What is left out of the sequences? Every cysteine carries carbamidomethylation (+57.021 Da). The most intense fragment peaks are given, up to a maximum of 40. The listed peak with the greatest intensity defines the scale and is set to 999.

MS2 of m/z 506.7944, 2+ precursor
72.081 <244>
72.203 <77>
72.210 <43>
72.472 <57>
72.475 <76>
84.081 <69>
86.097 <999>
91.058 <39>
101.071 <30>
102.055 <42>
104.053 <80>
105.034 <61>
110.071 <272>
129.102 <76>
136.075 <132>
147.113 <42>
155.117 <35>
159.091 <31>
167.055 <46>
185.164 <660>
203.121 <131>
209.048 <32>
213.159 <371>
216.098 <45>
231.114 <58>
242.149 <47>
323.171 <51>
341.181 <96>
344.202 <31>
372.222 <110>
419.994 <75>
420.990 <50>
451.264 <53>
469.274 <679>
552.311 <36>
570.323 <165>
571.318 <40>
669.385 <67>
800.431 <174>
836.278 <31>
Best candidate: IVMVTPPQK
Confidence: 99%
Mods: none | Molecular formula: C46H81N11O12S | Precursor error: -4.4 ppm | Cleavages seen: 6 of 8 | Protein's organism: Nitrospira moscoviensis
Fragment assignments:
147.11: y1
372.22: y3
469.27: y4
570.32: y5
669.39: y6
800.43: y7
213.16: b2
344.20: b3
129.10: y1-H2O
451.26: y4-H2O
552.31: y5-H2O
185.16: a2
203.12: int(VM-CO)
231.11: int(VM)
323.17: int(PPQ)
72.08: immonium V
84.08: immonium K-NH3
86.10: immonium L/I
101.07: immonium Q
104.05: immonium M

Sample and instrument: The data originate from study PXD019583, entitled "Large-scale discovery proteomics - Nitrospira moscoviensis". Taxon: Nitrospira moscoviensis. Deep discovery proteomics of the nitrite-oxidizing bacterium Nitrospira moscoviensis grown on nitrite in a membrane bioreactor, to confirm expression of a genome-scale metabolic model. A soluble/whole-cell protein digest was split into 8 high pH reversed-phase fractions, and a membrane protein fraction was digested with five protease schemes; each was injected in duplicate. Sample conditions: run type: fraction series; strain: M-1; genome: NZ_CP011801.1; material: cells; medium: NOB mineral salts medium with nitrite; setting: membrane bioreactor, steady state; extract: soluble protein fraction, high pH reversed-phase fractionated; fraction: high pH fraction 6. Protease: trypsin. Measurements were performed with Q Exactive as the instrument.